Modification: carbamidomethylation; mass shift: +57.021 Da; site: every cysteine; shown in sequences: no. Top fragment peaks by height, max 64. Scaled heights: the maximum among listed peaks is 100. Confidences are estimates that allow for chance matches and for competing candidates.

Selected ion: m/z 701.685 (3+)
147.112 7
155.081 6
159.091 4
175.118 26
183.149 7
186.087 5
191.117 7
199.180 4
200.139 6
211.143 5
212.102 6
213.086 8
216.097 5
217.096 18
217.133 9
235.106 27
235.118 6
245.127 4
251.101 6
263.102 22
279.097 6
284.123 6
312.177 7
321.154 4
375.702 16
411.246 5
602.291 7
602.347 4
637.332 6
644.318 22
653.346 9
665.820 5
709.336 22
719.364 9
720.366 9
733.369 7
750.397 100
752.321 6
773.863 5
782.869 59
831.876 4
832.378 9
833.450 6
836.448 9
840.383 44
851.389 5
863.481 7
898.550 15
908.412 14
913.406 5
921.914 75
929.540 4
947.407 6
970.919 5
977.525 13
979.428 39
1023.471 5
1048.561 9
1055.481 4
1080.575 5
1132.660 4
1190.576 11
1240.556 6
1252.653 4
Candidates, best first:
- FPDATGYVGFANLPNQVHR	99%
Elemental formula: C96H139N27O27 | Calculated monoisotopic mass: 2102.0334 Da | Intensity explained: 32% | Protein match: Septin (zgc:63587, A0A671TLZ5) | Organism: Sparus aurata | Precursor neutral mass: 2102.033 Da | Stretches of unproven order: F1-P2, D3-Y7, N15-Q16
Fragment matches:
m/z 750.397: y6
m/z 175.118: y1
m/z 375.702: y6++
m/z 908.412: b9
m/z 977.525: y8
m/z 653.346: y5
m/z 217.133: a2
m/z 1048.561: y9
m/z 312.177: y2
m/z 863.481: y7
m/z 733.369: y6-NH3
m/z 752.321: b7
m/z 284.123: int. PDA
m/z 1240.556: b12
m/z 851.389: b8
m/z 411.246: y3
m/z 1055.481: b10
m/z 1252.653: y11
m/z 245.127: b2

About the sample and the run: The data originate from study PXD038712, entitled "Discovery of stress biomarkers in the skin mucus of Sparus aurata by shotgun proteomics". Sampled organism(s): Sparus aurata. Conditions of this sample: material: skin mucus; treatment: hypoxia. The proteins were cleaved with trypsin. The experiment used Q Exactive as its mass spectrometer.